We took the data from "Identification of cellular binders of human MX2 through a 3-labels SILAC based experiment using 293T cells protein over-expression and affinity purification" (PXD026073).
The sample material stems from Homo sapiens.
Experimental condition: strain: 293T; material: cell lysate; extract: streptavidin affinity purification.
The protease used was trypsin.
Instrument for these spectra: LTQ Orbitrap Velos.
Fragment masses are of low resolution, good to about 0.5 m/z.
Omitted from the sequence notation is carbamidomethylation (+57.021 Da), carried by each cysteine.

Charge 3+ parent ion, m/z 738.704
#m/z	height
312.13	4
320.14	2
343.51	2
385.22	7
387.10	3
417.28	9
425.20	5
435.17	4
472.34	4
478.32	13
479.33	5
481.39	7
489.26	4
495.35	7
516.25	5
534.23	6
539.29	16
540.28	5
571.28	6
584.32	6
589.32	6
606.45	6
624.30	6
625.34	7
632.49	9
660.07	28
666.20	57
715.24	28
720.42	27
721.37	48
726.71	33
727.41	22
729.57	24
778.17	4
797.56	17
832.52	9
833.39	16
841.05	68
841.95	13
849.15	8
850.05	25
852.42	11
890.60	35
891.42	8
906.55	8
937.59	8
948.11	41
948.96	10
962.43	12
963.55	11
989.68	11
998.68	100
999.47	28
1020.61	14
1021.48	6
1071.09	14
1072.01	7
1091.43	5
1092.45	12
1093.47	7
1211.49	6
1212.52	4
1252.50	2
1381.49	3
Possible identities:
1) AFTDVSIKNFEEFFNLHR (0.99)
Elemental formula: C103H148N26O29 | Calculated mass: 2213.0906 Da | Bonds covered: 13 of 17 | Protein: Interferon-induced GTP-binding protein Mx1 (MX1, P20591) | Precursor neutral mass: 2213.090 Da | Cleavage: one end was not made by the enzyme | Order taken from the database: I7-F10
Annotation: 312.13 [y2], 320.14 [b3], 417.28 [y6^2+ or b4-H2O], 425.20 [y3], 435.17 [b4], 516.25 [b5-H2O], 534.23 [b5], 539.29 [y4], 540.28 [y4 M+1], 632.49 [y15^3+], 666.20 [y16^3+], 715.24 [y17^3+], 797.56 [y12^2+], 833.39 [y6], 841.05 [y13^2+], 890.60 [y14^2+], 948.11 [y15^2+], 962.43 [y7], 989.68 [y16-H2O^2+], 998.68 [y16^2+], 1020.61 [b17^2+], 1091.43 [y8], 1252.50 [b11], 1381.49 [b12]